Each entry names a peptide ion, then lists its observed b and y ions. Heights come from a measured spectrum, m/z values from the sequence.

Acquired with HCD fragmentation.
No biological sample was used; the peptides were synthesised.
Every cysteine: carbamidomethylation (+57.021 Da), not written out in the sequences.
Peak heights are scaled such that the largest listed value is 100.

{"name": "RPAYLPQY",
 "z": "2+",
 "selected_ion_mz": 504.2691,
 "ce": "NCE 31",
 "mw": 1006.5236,
 "mz": [182.081,244.634,254.161,301.176,310.140,325.198,349.703,407.193,413.732,488.262,520.277,601.346,698.398,826.457],
 "ab": [15,1,1,3,2,1,3,13,1,18,1,100,1,20],
 "annotation": ["y(1)","b(4)(2+)","b(2)","b(5)(2+)","y(2)","b(3)","b(6)(2+)","y(3)","b(7)(2+)","b(4)","y(4)","b(5)","b(6)","b(7)"]}

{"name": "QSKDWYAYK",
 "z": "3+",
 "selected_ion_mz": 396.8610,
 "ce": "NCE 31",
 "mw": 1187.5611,
 "mz": [147.113,191.110,216.098,272.642,310.176,323.153,344.193,381.213,423.195,459.220,487.243,530.759,544.277,730.356,845.383],
 "ab": [97,3,2,3,100,1,2,83,5,11,2,2,32,5,11],
 "annotation": ["y(1)","y(3)(2+)","b(2)","y(4)(2+)","y(2)","b(5)(2+)","b(3)","y(3)","y(6)(2+)","b(4)","y(7)(2+)","y(8)(2+)","y(4)","y(5)","y(6)"]}

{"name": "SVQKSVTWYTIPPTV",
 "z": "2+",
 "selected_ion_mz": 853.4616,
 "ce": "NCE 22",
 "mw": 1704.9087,
 "mz": [316.187,413.239,526.324,629.362,695.872,790.435,916.489,1079.552,1180.600,1293.684],
 "ab": [2,100,2,1,1,3,5,2,1,47],
 "annotation": ["y(3)","y(4)","y(5)","b(6)","b(12)(2+)","y(7)","b(8)","b(9)","b(10)","b(11)"]}

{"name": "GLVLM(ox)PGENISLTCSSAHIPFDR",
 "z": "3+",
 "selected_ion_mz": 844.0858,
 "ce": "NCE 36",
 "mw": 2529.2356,
 "mz": [171.113,175.119,270.181,290.146,383.265,534.267,647.351,784.410,942.453,942.479,1000.978,1029.511,1189.542,1290.590,1403.674,1490.706],
 "ab": [24,51,54,9,10,100,16,16,14,14,22,12,22,34,10,39],
 "annotation": ["b(2)","y(1)","b(3)","y(2)","b(4)","y(4)","y(5)","y(6)","b(18)(2+)","y(8)","y(18)(2+)","y(9)","y(10)","y(11)","y(12)","y(13)"]}

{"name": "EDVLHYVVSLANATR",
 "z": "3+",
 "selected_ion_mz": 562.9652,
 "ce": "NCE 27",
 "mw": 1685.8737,
 "mz": [175.119,231.127,245.077,266.646,276.167,323.188,344.145,347.204,366.704,379.179,416.238,428.714,457.229,461.247,465.772,478.248,521.764,532.284,547.304,578.306,594.288,613.824,615.833,645.368,670.846,672.375,706.364,721.909,732.400,757.352,779.423,831.468,856.420,930.537,955.488,1042.520,1093.600,1155.604,1226.642],
 "ab": [3,3,5,7,7,9,1,16,8,4,4,8,1,74,1,5,8,100,1,2,3,1,3,20,1,2,1,4,44,7,2,10,16,1,9,10,1,1,1],
 "annotation": ["y(1)","y(4)(2+)","b(2)","y(5)(2+)","y(2)","y(6)(2+)","b(3)","y(3)","y(7)(2+)","b(6)(2+)","y(8)(2+)","b(7)(2+)","b(4)","y(4)","y(9)(2+)","b(8)(2+)","b(9)(2+)","y(5)","y(10)(2+)","b(10)(2+)","b(5)","b(11)(2+)","y(11)(2+)","y(6)","b(12)(2+)","y(12)(2+)","b(13)(2+)","y(13)(2+)","y(7)","b(6)","y(14)(2+)","y(8)","b(7)","y(9)","b(8)","b(9)","y(10)","b(10)","b(11)"]}

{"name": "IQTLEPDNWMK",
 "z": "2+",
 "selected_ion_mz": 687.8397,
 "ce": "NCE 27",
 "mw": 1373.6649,
 "mz": [147.113,242.150,343.198,456.282,464.233,578.276,790.355,919.398,1032.482,1133.530],
 "ab": [13,62,24,4,4,9,82,27,26,100],
 "annotation": ["y(1)","b(2)","b(3)","b(4)","y(3)","y(4)","y(6)","y(7)","y(8)","y(9)"]}

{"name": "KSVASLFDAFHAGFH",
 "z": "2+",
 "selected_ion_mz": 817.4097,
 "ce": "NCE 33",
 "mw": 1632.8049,
 "mz": [156.077,216.134,303.145,315.203,360.167,386.240,431.204,473.272,524.735,568.263,586.356,602.311,624.793,637.830,660.312,666.341,709.846,715.331,733.424,739.875,753.362,786.368,848.451,901.395,919.488,1048.464,1066.557,1161.548,1203.616,1248.580,1274.653,1319.617,1418.685,1478.743,1505.717],
 "ab": [100,10,12,13,27,18,35,9,2,32,9,7,3,5,3,10,3,10,4,5,3,20,6,17,4,25,7,9,5,14,3,11,3,2,3],
 "annotation": ["y(1)","b(2)","y(2)","b(3)","y(3)","b(4)","y(4)","b(5)","y(9)(2+)","y(5)","b(6)","b(11)(2+)","y(11)(2+)","b(12)(2+)","y(12)(2+)","b(13)(2+)","y(13)(2+)","y(6)","b(7)","b(14)(2+)","y(14)(2+)","y(7)","b(8)","y(8)","b(9)","y(9)","b(10)","y(10)","b(11)","y(11)","b(12)","y(12)","y(13)","b(14)","y(14)"]}

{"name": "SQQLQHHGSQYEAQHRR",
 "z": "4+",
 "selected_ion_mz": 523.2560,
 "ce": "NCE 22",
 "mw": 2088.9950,
 "mz": [175.119,216.098,334.191,344.156,411.202,430.212,456.889,458.723,480.244,502.575,544.273,545.261,582.956,585.299,587.789,616.300,625.642,639.302,668.328,684.829,712.321,722.358,753.359],
 "ab": [2,28,10,5,1,3,5,2,1,9,1,9,32,1,2,9,100,2,2,3,4,1,1],
 "annotation": ["y(1)","b(2)","y(5)(2+)","b(3)","y(10)(3+)","b(7)(2+)","y(11)(3+)","b(8)(2+)","y(7)(2+)","y(12)(3+)","y(8)(2+)","y(13)(3+)","y(14)(3+)","b(5)","y(9)(2+)","y(10)(2+)","y(15)(3+)","b(16)(3+)","y(16)(3+)","y(11)(2+)","b(12)(2+)","b(6)","y(12)(2+)"]}

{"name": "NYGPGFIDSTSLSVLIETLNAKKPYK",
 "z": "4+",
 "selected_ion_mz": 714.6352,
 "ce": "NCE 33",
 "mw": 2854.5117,
 "mz": [147.113,268.166,278.114,310.176,335.135,407.229,531.819,535.319,535.324,596.340,636.278,652.882,663.419,709.424,734.456,749.362,758.958,802.475,848.499,859.017,864.389,902.533,953.056,996.572,1054.086,1062.631,1191.673,1304.757,1417.841],
 "ab": [16,5,44,10,15,50,12,15,15,29,37,50,8,69,10,13,28,100,25,32,8,33,15,16,24,17,31,18,11],
 "annotation": ["y(1)","y(4)(2+)","b(2)","y(2)","b(3)","y(3)","y(9)(2+)","y(14)(3+)","y(4)","y(10)(2+)","b(6)","y(11)(2+)","y(5)","y(12)(2+)","y(6)","b(7)","y(13)(2+)","y(14)(2+)","y(7)","y(15)(2+)","b(8)","y(16)(2+)","y(17)(2+)","y(18)(2+)","y(19)(2+)","y(9)","y(10)","y(11)","y(12)"]}

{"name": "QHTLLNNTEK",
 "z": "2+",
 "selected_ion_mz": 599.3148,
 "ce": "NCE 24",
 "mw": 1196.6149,
 "mz": [147.113,266.125,276.155,367.172,377.203,480.257,491.246,535.285,593.341,605.289,718.373,831.457,932.505,1051.517],
 "ab": [14,33,6,5,2,2,8,23,2,46,50,34,100,4],
 "annotation": ["y(1)","b(2)","y(2)","b(3)","y(3)","b(4)","y(4)","y(9)(2+)","b(5)","y(5)","y(6)","y(7)","y(8)","b(9)"]}

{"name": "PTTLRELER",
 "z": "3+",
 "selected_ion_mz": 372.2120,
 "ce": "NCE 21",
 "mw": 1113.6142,
 "mz": [175.119,199.108,285.174,300.155,304.162,349.695,351.698,406.237,408.240,413.239,417.246,458.764,470.759,509.288,546.288],
 "ab": [2,3,1,1,1,1,1,1,2,1,1,41,1,100,1],
 "annotation": ["y(1)","b(2)","b(5)(2+)","b(3)","y(2)","b(6)(2+)","y(5)(2+)","b(7)(2+)","y(6)(2+)","b(4)","y(3)","y(7)(2+)","b(8)(2+)","y(8)(2+)","y(4)"]}